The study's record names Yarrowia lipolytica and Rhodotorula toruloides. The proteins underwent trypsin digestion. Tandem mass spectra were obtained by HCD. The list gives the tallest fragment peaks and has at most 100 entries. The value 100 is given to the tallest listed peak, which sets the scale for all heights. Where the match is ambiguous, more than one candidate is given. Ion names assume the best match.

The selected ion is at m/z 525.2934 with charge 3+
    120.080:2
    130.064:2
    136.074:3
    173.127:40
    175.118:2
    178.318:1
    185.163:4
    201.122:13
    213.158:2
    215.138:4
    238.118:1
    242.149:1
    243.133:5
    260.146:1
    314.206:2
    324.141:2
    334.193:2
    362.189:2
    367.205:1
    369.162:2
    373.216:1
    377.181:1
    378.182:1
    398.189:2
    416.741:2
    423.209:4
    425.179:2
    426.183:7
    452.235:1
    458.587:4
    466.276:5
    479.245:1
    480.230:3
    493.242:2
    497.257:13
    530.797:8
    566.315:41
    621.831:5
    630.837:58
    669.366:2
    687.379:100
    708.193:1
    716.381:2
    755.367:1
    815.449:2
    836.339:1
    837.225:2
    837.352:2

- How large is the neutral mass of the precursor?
  Mass (neutral) 1572.858 Da, computed as (m/z − 1.00728) × 3.

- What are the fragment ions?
  175.118,y1 +R
373.216,y3 +PT
367.205,y6++ +GFR
416.741,y7++ +V
466.276,y8++ +V
530.797,y9++ +E
566.315,y10++ +A
630.837,y11++ +E
687.379,y12++ +I
458.587,y12+++
201.122,b2 +SI
314.206,b3 +I
716.381,y6-NH3
815.449,y7-NH3
621.831,y11-H2O++
173.127,a2
215.138,internal IE-CO
243.133,internal IE
120.080,immonium F

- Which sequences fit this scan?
  #1 SIIEAEVVGFRPTR 0.99